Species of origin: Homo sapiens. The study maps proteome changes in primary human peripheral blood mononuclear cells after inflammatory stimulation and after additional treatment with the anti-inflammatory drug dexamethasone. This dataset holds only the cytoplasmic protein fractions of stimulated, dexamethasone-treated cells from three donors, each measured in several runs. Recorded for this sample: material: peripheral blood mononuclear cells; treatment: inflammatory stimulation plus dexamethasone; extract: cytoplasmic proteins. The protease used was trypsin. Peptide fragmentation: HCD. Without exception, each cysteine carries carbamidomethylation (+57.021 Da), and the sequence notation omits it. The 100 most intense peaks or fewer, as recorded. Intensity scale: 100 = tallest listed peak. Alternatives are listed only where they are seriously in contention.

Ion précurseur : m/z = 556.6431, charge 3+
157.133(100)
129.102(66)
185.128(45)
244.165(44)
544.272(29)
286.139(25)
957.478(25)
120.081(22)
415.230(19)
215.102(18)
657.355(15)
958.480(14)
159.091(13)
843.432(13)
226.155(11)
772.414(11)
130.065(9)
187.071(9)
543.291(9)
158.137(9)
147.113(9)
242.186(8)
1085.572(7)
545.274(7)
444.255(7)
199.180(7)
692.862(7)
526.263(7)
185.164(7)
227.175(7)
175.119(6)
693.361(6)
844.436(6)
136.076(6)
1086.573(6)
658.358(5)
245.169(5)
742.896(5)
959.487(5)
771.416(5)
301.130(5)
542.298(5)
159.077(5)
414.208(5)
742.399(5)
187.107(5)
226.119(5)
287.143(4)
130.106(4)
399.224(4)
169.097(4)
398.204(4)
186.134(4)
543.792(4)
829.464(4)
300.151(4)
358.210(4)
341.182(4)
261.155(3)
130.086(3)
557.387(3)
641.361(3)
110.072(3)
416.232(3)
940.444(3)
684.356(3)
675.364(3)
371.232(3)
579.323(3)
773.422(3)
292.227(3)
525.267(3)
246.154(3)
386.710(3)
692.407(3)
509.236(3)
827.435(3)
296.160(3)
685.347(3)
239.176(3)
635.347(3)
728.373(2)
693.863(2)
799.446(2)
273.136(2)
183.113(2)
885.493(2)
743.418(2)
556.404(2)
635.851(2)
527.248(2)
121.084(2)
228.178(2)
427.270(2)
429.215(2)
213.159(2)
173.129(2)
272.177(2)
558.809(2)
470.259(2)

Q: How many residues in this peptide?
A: It contains 15 residues.

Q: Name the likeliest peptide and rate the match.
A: ALVDALKNWIEGNPK
Certainty: 0.99

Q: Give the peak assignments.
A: 129.102 = y1-H2O | 130.086 = y1-NH3 | 130.106 = y1-H2O isotope | 147.113 = y1 | 157.133 = a2 | 158.137 = a2 isotope | 159.077 = internal DA-CO | 159.091 = W immonium | 185.128 = b2 | 185.164 = internal LV-CO | 186.134 = b2 isotope | 187.071 = internal DA | 187.107 = internal VD-CO | 213.159 = internal LV | 215.102 = internal VD | 226.155 = y2-H2O | 242.186 = internal LK | 244.165 = y2 | 245.169 = y2 isotope | 273.136 = internal NW-CO | 286.139 = internal VDA | 287.143 = internal VDA isotope | 301.130 = internal NW | 341.182 = y3-NH3 | 358.210 = y3 | 371.232 = a4 | 398.204 = y4-NH3 | 399.224 = b4 | 415.230 = y4 | 416.232 = y4 isotope | 429.215 = internal WIE | 470.259 = b5 | 526.263 = y5-H2O | 527.248 = y5-NH3 | 543.291 = y9^2+ | 543.792 = y9^2+ isotope | 544.272 = y5 | 545.274 = y5 isotope | 635.347 = y11^2+ | 635.851 = y11^2+ isotope | 657.355 = y6 | 658.358 = y6 isotope | 684.356 = y12-NH3^2+ | 692.862 = y12^2+ | 693.361 = y12^2+ isotope | 693.863 = y12^2+ 2nd isotope | 742.399 = y13^2+ | 742.896 = y13^2+ isotope | 843.432 = y7 | 844.436 = y7 isotope | 940.444 = y8-NH3 | 957.478 = y8 | 958.480 = y8 isotope | 959.487 = y8 2nd isotope | 1085.572 = y9 | 1086.573 = y9 isotope

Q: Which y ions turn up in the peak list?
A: y1, y2, y3, y4, y5, y6, y7, y8, y9, y11, y12 and y13.

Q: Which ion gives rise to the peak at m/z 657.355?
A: What appears at m/z 657.355 is y6, namely the last 6 residues (IEGNPK), charge 1+.

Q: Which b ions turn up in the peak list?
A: b2, b4 and b5.